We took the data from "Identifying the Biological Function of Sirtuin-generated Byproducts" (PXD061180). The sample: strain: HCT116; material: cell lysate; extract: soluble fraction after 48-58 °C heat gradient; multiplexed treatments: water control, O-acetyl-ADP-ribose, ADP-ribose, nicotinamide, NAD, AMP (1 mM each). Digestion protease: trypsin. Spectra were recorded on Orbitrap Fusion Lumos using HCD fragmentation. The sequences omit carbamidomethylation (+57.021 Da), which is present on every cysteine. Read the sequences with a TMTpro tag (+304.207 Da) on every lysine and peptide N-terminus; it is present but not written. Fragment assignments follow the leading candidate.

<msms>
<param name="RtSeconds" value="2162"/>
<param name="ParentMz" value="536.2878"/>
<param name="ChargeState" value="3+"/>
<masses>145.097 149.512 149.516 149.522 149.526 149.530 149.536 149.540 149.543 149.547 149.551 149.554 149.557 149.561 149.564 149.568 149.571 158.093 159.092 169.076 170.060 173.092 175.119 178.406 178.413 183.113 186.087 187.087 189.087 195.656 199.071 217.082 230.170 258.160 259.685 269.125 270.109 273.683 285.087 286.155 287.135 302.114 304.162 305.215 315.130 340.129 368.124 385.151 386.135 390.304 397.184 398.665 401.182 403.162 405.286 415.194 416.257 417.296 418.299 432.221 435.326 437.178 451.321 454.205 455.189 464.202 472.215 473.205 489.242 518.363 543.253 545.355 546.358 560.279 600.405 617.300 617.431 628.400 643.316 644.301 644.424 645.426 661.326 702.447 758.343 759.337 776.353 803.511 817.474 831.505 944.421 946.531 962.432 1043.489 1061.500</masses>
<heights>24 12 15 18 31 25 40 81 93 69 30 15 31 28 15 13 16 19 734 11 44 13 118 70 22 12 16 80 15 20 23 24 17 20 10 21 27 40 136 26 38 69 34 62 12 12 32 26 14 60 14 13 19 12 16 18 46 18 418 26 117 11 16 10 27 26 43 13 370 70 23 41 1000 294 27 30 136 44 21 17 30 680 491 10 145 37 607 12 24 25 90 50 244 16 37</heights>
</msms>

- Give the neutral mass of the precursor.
  Computed: 1605.842 Da. Method: (m/z − 1.00728) × 3.

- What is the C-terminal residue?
  R, that is, arginine.

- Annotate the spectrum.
  175.12 y1, 304.16 y2, 432.22 y3, 489.24 y4, 560.28 y5, 661.33 y6, 776.35 y7, 962.43 y8, 1061.50 y9, 418.30 b1, 546.36 b2, 645.43 b3, 831.51 b4, 946.53 b5, 158.09 y1-NH3, 286.16 y2-H2O, 287.14 y2-NH3, 415.19 y3-NH3, 472.22 y4-NH3, 543.25 y5-NH3, 643.32 y6-H2O, 644.30 y6-NH3, 758.34 y7-H2O, 944.42 y8-H2O, 473.21 y8-NH3++, 1043.49 y9-H2O, 628.40 b3-NH3, 390.30 a1, 518.36 a2, 617.43 a3, 803.51 a4, 145.10 internal TA-CO, 173.09 internal TA, 186.09 internal GQ, 189.09 internal DT-CO, 199.07 internal DT-H2O, 217.08 internal DT, 302.11 internal WD, 315.13 internal GQE, 385.15 internal WDT-H2O, 401.18 internal VWD, 403.16 internal WDT, 159.09 immonium W, 305.22 whole tag

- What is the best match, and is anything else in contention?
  {"LQVWDTAGQER": 0.99}

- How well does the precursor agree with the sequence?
  By calculation the m/z is 536.2885, which means an error of -1.2 ppm.

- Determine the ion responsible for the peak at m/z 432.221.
  m/z 432.221 represents y3, namely the last 3 residues (QER), charge 1+.

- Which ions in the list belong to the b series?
  b1, b2, b3, b4 and b5.

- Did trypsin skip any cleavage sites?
  None were missed.